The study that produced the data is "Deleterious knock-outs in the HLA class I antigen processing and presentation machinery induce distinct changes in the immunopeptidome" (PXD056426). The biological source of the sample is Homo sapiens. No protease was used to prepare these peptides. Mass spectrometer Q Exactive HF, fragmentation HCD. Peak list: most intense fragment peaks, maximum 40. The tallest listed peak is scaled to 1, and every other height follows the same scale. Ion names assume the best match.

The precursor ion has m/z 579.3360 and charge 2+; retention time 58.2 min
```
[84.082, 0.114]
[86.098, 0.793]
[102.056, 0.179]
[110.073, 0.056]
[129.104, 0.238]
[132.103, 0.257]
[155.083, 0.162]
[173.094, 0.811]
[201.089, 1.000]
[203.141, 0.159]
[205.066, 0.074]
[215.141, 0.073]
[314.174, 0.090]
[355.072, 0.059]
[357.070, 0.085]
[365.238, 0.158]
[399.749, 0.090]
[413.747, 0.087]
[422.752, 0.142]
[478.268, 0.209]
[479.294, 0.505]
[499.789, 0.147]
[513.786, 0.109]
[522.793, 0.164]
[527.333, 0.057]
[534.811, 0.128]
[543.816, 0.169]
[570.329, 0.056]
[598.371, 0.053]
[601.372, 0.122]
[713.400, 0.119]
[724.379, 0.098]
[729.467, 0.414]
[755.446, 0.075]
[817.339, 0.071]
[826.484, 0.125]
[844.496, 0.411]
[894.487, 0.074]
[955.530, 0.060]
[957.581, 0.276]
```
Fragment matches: {"201.09": "b2+", "173.09": "a2+", "86.10": "immonium L/I", "479.29": "y8++", "729.47": "y6+", "844.50": "y7+", "957.58": "y8+", "132.10": "y1+", "478.27": "b8++", "102.06": "immonium E", "543.82": "y9++", "203.14": "y2+", "365.24": "y6++", "422.75": "y7++", "534.81": "y9-H2O++", "826.48": "b7+", "601.37": "y5+", "713.40": "b6+", "84.08": "immonium K-NH3", "513.79": "b9++", "314.17": "b3+", "413.75": "b7++", "955.53": "b8+", "527.33": "int. KRIE", "570.33": "prec-H2O++"}
What it could be:
#1 AELDKRIEAL	very strong
Modified residues: none | Theoretical neutral mass: 1156.6452 Da | Error: +10.6 ppm | Intensity explained: 81% | Bonds covered: 9 of 9 | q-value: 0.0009 | Protein: Coiled-coil domain-containing protein 9 (CCDC9, Q9Y3X0) | Position in protein: 15-24 | Taxon: Homo sapiens | Residues the ladder does not order: none